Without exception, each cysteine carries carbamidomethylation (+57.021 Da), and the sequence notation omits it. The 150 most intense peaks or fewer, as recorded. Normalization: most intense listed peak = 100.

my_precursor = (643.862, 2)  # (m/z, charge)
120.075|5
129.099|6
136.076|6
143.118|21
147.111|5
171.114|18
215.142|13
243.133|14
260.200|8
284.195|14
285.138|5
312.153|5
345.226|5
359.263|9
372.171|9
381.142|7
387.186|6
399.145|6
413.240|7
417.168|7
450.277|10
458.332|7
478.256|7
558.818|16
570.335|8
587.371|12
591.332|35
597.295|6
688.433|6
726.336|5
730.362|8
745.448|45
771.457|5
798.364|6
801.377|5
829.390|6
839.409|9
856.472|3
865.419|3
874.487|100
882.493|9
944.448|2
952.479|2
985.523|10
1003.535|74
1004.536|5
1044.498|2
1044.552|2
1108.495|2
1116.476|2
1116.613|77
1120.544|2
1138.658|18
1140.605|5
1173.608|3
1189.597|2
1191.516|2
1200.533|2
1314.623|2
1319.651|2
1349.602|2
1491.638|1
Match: AVLEEGTEVVIK, 99%
PTMs: none | Monoisotopic mass: 1285.7129 Da | Backbone bonds with an ion: 10 of 11 | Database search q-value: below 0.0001 | Protein match: Isoleucine--tRNA ligase, mitochondrial (IARS2, A0A0B8RZH4) | Species: Sus scrofa | Observed mass: 1285.709 Da | Order not shown by the fragments: A1-V2
Fragment annotation: 143.118 [a2]; 147.111 [y1]; 171.114 [b2]; 243.133 [int. LE]; 260.200 [y2]; 284.195 [b3]; 359.263 [y3]; 387.186 [int. GTEV]; 413.240 [b4]; 458.332 [y4]; 558.818 [y10(2+)]; 587.371 [y5]; 688.433 [y6]; 745.448 [y7]; 829.390 [b8]; 856.472 [y8-H2O]; 874.487 [y8]; 985.523 [y9-H2O]; 1003.535 [y9]; 1004.536 [y9 M+1]; 1116.613 [y10]; 1140.605 [b11]

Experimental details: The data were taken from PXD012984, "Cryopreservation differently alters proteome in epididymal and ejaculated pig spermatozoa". Organism: Sus scrofa domesticus. Sperm pellets extracted in urea/thiourea/CHAPS buffer, cleaned by 1D SDS-PAGE, in-gel trypsin digestion; nanoLC C18 180 min gradient on TripleTOF 5600, data-dependent acquisition for the spectral library and SWATH for quantification. Conditions of this sample: material: spermatozoa. Proteins were digested with trypsin. MS used: TripleTOF 5600.